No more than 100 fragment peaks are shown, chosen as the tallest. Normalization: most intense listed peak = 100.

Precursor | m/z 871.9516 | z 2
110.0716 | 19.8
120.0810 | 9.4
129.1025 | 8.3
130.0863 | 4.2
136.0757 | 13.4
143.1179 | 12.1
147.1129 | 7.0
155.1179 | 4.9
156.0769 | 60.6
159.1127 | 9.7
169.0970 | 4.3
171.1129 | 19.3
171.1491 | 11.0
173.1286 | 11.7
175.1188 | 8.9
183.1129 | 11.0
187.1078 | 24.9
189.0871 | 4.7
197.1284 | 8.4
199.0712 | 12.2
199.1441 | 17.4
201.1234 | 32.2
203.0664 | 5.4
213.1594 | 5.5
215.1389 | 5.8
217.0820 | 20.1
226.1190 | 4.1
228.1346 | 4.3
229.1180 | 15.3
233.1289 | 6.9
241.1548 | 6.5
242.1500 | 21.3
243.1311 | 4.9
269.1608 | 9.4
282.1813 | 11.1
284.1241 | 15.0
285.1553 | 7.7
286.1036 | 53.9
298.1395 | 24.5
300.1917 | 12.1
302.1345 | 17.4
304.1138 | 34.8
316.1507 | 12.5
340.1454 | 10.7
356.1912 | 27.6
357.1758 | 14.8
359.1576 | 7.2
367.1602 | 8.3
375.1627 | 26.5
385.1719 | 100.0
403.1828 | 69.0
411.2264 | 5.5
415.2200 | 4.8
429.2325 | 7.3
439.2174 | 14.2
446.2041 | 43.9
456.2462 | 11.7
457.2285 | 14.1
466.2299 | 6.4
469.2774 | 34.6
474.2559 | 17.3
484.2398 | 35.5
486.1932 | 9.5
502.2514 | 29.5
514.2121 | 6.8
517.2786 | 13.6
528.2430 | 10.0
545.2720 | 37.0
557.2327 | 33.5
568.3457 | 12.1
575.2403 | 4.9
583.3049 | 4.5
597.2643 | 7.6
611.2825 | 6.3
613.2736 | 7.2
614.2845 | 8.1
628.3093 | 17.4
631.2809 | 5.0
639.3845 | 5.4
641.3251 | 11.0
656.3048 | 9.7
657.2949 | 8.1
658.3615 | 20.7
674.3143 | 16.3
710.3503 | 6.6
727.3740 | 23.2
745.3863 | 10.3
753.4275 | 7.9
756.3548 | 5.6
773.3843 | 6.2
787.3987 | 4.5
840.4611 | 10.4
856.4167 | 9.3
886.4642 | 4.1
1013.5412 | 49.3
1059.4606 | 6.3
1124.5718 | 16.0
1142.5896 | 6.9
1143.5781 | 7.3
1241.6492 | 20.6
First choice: VSDTVVEPYNAVLSIH, probability 99%
Mods: none; Monoisotopic mass: 1741.8887 Da; Backbone bonds with an ion: 13 of 15; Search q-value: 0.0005; Peptide ends: one end was not made by the enzyme; Stretches of unproven order: V1-S2, P8-Y9
What each peak is:
ion	m/z
imm. H	110.0716
imm. Y	136.0757
y1	156.0769
a2	159.1127
b2-H2O	169.0970
b2	187.1078
y2	269.1608
int(TVV-H2O)	282.1813
b3-H2O	284.1241
int(NAV)	285.1553
int(SDT-H2O)	286.1036
int(DTV-H2O)	298.1395
int(TVV)	300.1917
b3	302.1345
int(SDT)	304.1138
int(DTV)	316.1507
y3	356.1912
b4-H2O	385.1719
b4	403.1828
int(DTVV)	415.2200
int(TVVE)	429.2325
int(PYNA)	446.2041
y4	469.2774
a5	474.2559
b5-H2O	484.2398
b5	502.2514
int(PYNAV)	545.2720
y5	568.3457
b6-H2O	583.3049
y6	639.3845
y7	753.4275
y9	1013.5412
y10-H2O	1124.5718
y10	1142.5896
y11	1241.6492

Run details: Species listed for the study: Spodoptera frugiperda and Trichoplusia ni. Sample details: strain: Sf21; material: cells; extract: tryptic peptides, high pH reversed-phase prefractionated; method: MaxQuant Andromeda peak list, HCD FTMS. Cleavage enzyme: trypsin. Fragments with a clear isotope pattern were recalculated as singly charged ions.